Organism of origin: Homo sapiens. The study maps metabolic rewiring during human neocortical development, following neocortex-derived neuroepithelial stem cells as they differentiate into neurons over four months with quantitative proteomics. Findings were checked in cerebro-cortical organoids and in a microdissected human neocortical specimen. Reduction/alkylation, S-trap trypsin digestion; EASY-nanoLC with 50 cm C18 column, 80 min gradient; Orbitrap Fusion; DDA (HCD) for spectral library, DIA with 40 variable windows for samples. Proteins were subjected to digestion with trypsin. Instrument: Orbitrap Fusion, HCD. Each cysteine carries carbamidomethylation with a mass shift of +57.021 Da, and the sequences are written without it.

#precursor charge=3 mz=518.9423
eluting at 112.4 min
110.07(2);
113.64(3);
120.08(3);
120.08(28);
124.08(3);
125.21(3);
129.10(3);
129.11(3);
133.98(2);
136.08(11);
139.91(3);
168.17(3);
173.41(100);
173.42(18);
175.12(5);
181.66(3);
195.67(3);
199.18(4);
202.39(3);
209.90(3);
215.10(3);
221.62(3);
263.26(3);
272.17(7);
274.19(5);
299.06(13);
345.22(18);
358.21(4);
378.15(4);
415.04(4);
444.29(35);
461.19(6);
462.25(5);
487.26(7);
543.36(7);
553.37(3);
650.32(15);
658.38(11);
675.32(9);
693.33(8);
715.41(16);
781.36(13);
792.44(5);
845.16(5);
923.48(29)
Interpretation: M[Oxidation]VMTLTFGDVVAVR (0.50) or MVM[Oxidation]TLTFGDVVAVR (0.50)
Localization is not certain.
Taxon: Homo sapiens
Measured neutral mass: 1553.805 Da
Ions assigned for the leading candidate:
175.12  y1 +R
274.19  y2 +V
345.22  y3 +A
444.29  y4 +V
543.36  y5 +V
658.38  y6 +D
715.41  y7 +G
358.21  y7²⁺
378.15  b3 +M[Oxidation]VM
693.33  b6 +TLT
461.19  b4-H2O
675.32  b6-H2O
120.08  immonium F